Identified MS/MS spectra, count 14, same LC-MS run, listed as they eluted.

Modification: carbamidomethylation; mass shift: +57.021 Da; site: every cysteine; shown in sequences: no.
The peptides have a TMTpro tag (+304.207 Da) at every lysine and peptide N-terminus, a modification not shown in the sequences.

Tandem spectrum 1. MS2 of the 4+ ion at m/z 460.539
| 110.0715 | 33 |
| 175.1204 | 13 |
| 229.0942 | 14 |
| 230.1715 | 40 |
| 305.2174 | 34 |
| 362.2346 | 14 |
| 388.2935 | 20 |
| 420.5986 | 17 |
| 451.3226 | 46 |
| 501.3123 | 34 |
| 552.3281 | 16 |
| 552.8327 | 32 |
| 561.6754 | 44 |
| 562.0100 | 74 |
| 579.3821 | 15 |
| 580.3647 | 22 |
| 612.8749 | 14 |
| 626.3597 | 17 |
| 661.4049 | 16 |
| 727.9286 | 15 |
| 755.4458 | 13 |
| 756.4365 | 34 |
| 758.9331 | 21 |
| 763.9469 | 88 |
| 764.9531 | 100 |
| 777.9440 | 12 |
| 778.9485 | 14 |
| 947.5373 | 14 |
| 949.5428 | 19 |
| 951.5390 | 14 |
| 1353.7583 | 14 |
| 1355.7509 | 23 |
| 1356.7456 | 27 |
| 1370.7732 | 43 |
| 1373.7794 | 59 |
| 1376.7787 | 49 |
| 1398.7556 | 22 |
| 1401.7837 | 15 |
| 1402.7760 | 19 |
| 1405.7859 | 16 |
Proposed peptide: GRPPKDEK [high, 90%]
Peak labels:
cleaved tag	305.2174
b1	362.2346
b6+++	420.5986
y1	451.3226
b2-NH3	501.3123
y2	580.3647
y5++	612.8749
y6++	661.4049

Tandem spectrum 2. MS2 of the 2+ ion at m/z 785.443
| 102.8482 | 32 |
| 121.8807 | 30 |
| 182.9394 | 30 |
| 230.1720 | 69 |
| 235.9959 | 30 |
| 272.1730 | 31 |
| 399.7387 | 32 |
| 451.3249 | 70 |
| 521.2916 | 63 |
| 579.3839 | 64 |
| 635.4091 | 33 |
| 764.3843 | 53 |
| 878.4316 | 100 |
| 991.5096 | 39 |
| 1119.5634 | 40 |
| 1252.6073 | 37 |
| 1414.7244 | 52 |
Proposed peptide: TDQDNIQK [very high, 99%]
Peak labels:
y1	451.3249
b2	521.2916
y2	579.3839
b4	764.3843
b5	878.4316
b6	991.5096
b7	1119.5634

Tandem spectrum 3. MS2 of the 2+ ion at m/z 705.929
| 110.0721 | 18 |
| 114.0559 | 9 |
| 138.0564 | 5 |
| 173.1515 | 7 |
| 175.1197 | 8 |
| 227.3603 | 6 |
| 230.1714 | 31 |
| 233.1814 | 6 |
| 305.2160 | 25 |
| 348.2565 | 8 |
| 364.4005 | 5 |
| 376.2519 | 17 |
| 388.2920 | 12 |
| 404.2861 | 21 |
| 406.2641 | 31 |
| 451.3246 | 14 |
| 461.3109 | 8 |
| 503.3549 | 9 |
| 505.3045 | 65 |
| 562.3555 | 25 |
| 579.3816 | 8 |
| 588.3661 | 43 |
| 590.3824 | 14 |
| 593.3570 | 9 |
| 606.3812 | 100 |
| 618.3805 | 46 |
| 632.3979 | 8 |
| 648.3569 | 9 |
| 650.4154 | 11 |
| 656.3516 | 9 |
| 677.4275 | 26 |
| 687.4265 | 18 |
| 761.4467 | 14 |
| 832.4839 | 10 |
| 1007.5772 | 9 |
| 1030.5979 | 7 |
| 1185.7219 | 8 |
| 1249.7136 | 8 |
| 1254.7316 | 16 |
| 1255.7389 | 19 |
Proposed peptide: VVEEAQK [very high, 99%]
Peak labels:
cleaved tag	305.2160
b1	404.2861
y1	451.3246
b2	503.3549
y2-NH3	562.3555
y2	579.3816
b3	632.3979
y3	650.4154
b4	761.4467
b5	832.4839
y6	1007.5772

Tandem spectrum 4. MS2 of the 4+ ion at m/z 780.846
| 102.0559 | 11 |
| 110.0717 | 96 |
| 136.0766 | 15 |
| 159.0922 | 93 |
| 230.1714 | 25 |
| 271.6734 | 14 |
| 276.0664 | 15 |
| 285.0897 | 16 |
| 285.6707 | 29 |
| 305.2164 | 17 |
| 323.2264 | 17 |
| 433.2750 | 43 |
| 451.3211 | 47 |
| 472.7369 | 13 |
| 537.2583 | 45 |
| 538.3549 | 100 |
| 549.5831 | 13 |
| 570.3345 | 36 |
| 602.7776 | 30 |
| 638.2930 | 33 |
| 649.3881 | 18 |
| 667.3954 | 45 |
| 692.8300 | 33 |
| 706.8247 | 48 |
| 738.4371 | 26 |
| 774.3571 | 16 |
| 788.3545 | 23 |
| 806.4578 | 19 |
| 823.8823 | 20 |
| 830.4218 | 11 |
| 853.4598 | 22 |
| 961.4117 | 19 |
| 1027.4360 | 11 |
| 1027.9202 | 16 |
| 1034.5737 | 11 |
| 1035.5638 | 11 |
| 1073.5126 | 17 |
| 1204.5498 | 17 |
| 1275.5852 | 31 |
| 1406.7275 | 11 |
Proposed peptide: QHMENEMAHYACDCWDAESK [very high, 99%]
Peak labels:
imm(E)	102.0559
imm(H)	110.0717
imm(Y)	136.0766
imm(W)	159.0922
internal CD	276.0664
b2++	285.6707
cleaved tag	305.2164
b1	433.2750
y1	451.3211
b5++	472.7369
b6++	537.2583
y2	538.3549
b11+++	549.5831
b2	570.3345
b7++	602.7776
b8++	638.2930
y3-H2O	649.3881
y3	667.3954
b9++	706.8247
y4	738.4371
b10++	788.3545
b11++	823.8823
b4	830.4218
y5	853.4598
b13++	961.4117
b6	1073.5126
b7	1204.5498
b8	1275.5852

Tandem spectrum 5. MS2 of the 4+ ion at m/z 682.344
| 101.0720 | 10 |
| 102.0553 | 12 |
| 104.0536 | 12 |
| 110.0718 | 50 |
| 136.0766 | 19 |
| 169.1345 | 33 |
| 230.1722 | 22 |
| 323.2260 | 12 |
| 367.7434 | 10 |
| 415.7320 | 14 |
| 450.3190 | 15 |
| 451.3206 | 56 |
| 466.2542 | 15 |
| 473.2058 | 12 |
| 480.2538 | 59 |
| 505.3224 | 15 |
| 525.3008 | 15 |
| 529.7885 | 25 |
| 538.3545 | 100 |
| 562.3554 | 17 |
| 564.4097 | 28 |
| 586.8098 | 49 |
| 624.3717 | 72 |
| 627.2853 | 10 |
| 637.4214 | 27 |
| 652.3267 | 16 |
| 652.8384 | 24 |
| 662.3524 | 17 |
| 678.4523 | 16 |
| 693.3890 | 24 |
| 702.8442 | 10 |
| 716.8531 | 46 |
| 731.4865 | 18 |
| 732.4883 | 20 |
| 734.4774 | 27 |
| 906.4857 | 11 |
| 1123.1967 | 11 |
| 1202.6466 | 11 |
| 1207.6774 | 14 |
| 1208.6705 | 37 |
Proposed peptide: AVSMHEVNMEMAENDPVSK [very high, 99%]
Peak labels:
imm(E)	102.0553
imm(M)	104.0536
imm(H)	110.0718
y4++	367.7434
b5++	415.7320
y1	451.3206
b6++	480.2538
b7++	529.7885
y2	538.3545
b3	562.3554
b8++	586.8098
y3	637.4214
b9++	652.3267
b10++	716.8531
y4	734.4774

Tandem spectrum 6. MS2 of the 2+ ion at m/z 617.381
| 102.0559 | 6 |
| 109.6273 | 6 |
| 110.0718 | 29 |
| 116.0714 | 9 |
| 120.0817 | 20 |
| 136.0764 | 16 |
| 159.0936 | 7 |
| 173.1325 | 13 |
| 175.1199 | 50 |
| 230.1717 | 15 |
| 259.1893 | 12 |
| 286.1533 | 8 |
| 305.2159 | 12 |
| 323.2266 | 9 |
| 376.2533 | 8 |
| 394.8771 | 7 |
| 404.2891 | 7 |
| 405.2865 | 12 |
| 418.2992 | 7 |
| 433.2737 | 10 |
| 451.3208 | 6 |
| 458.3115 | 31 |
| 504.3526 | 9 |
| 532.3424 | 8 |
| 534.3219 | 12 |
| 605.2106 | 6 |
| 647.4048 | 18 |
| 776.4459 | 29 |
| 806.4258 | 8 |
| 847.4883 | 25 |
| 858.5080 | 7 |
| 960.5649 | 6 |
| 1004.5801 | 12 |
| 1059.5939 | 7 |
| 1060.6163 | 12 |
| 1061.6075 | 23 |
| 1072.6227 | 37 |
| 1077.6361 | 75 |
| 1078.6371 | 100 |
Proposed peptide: AGTLEALVR [very high, 99%]
Peak labels:
imm(E)	102.0559
y1	175.1199
cleaved tag	305.2159
b1	376.2533
b2	433.2737
y4	458.3115
b3	534.3219
b4	647.4048
b5	776.4459
b6	847.4883
y8	858.5080
b7	960.5649

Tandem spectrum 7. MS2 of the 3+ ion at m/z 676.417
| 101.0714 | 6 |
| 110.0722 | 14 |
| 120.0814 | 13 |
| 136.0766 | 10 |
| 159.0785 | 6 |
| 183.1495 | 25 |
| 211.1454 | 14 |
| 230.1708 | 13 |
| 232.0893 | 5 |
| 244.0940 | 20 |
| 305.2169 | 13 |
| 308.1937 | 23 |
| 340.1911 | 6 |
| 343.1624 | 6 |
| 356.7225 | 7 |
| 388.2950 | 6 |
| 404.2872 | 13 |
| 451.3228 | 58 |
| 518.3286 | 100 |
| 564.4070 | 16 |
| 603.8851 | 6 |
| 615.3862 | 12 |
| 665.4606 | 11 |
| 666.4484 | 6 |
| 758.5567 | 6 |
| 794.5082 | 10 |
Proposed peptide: VNPPPITPLETIK [high, 90%]
Peak labels:
internal PI-CO	183.1495
internal PI	211.1454
cleaved tag	305.2169
internal PLE	340.1911
b1	404.2872
y1	451.3228
b2	518.3286
y2	564.4070
b3	615.3862
y3	665.4606
y4	794.5082

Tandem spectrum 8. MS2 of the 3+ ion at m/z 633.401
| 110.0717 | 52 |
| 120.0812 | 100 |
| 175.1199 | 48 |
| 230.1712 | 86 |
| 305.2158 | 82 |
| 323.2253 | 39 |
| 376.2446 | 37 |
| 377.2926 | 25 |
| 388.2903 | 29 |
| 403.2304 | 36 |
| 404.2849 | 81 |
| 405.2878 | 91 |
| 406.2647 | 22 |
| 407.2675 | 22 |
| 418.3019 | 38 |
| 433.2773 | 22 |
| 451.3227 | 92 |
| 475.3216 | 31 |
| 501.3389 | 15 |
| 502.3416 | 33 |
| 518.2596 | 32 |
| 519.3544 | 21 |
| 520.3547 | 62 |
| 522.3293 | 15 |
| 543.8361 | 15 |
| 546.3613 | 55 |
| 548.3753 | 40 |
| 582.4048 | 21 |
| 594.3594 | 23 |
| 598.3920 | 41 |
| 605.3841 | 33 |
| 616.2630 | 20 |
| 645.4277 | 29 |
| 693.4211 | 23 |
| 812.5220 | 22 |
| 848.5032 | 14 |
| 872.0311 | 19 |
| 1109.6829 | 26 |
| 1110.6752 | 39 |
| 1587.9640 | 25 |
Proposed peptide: KWYTIFK [very high, 98%]
Peak labels:
imm(F)	120.0812
cleaved tag	305.2158
y1	451.3227
b3++	543.8361
b4++	594.3594
y2	598.3920
y4	812.5220

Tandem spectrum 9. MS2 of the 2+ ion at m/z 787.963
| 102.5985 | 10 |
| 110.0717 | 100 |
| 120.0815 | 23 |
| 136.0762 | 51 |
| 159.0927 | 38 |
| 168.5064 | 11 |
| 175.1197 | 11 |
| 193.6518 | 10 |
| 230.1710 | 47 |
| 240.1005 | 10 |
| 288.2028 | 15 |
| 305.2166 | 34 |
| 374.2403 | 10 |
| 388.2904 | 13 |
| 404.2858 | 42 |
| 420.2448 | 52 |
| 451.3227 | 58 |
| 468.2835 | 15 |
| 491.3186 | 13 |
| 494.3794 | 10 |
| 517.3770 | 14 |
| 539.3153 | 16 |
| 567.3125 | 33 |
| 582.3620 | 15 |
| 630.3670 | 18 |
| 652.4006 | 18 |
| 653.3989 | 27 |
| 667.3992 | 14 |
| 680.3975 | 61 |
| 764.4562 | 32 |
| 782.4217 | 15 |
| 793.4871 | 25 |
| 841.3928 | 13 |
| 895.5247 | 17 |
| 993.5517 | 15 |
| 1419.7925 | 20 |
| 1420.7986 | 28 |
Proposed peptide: DFLIEAMK [very high, 99%]
Peak labels:
imm(F)	120.0815
cleaved tag	305.2166
b1	420.2448
y1	451.3227
a2	539.3153
b2	567.3125
y2	582.3620
a3	652.4006
y3	653.3989
b3	680.3975
b4	793.4871
y5	895.5247
b6	993.5517

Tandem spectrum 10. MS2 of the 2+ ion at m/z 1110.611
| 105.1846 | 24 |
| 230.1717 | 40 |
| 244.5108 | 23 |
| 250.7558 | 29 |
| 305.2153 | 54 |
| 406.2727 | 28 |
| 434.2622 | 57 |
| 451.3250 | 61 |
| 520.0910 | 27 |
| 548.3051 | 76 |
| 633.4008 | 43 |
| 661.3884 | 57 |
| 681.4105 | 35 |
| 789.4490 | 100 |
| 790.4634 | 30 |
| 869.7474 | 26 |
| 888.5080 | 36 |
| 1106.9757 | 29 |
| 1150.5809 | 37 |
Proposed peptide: ENIQVFDFELTEK [very high, 99%]
Peak labels:
cleaved tag	305.2153
a1	406.2727
b1	434.2622
y1	451.3250
b2	548.3051
a3	633.4008
b3	661.3884
y3	681.4105
b4	789.4490
b5	888.5080

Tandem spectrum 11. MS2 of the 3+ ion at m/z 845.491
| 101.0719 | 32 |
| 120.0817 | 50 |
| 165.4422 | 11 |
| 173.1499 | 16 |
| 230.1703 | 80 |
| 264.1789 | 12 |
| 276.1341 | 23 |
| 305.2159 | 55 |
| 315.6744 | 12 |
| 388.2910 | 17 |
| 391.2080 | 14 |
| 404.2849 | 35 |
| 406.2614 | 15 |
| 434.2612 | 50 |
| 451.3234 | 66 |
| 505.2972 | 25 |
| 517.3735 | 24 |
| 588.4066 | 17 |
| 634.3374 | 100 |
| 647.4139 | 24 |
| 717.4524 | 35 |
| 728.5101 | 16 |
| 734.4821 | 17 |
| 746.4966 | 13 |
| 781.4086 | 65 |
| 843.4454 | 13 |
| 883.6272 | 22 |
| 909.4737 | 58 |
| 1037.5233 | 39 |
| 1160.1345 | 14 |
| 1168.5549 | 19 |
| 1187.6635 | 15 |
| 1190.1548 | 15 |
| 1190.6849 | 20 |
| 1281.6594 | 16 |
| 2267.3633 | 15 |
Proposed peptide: EAEFQQMLEQLKK [very high, 99%]
Peak labels:
imm(Q)	101.0719
imm(F)	120.0817
internal FQ	276.1341
cleaved tag	305.2159
a1	406.2614
b1	434.2612
y1	451.3234
b2	505.2972
b3	634.3374
b4	781.4086
y2	883.6272
b5	909.4737
b6	1037.5233
b7	1168.5549
b8	1281.6594

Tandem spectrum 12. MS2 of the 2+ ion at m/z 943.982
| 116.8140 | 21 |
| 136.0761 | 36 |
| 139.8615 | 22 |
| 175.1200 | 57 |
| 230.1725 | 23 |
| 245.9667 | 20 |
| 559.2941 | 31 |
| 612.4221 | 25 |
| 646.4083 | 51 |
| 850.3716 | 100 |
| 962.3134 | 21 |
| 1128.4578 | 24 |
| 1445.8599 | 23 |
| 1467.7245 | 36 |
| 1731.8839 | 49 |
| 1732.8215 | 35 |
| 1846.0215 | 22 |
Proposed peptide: DLLLYDCMPWTR [very high, 99%]
Peak labels:
imm(Y)	136.0761
y1	175.1200
y4	559.2941
b3	646.4083
y6	850.3716
y8	1128.4578
y11	1467.7245

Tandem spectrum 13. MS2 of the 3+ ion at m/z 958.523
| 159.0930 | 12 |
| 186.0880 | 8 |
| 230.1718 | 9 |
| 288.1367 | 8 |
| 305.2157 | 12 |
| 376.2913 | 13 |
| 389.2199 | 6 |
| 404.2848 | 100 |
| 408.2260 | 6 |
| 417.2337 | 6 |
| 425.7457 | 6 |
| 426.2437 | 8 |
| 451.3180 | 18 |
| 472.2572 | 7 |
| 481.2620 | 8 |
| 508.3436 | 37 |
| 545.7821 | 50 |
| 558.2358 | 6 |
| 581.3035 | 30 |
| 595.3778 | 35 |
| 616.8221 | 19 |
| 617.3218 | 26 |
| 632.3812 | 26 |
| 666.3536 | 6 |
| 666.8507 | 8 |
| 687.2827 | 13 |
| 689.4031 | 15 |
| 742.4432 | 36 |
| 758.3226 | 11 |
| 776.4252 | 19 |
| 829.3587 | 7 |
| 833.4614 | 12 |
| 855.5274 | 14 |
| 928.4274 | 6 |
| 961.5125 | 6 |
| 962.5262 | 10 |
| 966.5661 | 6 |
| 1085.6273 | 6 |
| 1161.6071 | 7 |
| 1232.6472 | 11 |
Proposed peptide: VPMGSGQEAAVAVTWTEIFSGK [very high, 99%]
Peak labels:
imm(W)	159.0930
internal GQ	186.0880
internal TW	288.1367
cleaved tag	305.2157
a1	376.2913
b1	404.2848
y1	451.3180
y2	508.3436
internal PMGSGQ	558.2358
y3	595.3778
b3	632.3812
b4	689.4031
y4	742.4432
b5	776.4252
b6	833.4614
y5	855.5274
b7	961.5125
y6-H2O	966.5661
y7	1085.6273
b9	1161.6071
b10	1232.6472

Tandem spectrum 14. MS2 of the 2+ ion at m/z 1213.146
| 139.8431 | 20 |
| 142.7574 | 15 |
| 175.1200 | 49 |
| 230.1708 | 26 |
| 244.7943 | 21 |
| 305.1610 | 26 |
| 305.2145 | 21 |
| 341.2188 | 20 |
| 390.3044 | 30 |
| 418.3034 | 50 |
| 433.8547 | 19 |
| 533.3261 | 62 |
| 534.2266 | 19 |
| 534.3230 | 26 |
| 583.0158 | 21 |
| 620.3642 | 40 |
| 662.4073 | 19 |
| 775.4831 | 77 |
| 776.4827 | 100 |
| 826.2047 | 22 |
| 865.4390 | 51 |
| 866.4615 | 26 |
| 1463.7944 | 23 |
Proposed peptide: LDSMNVSLNQEDLNLLFR [high, 90%]
Peak labels:
y1	175.1200
y2-NH3	305.1610
cleaved tag	305.2145
internal LNL	341.2188
a1	390.3044
b1	418.3034
b2	533.3261
b3	620.3642
y5	662.4073
y6	775.4831
b5	865.4390

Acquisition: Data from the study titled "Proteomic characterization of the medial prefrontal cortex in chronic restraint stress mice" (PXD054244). Organism: Mus musculus. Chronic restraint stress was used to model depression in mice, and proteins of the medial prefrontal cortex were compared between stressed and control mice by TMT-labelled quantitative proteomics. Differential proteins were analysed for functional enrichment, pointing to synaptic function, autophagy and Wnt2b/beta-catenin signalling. Sample conditions: material: medial prefrontal cortex. The peptides result from digestion with trypsin. The peptides were measured on Orbitrap Fusion Lumos.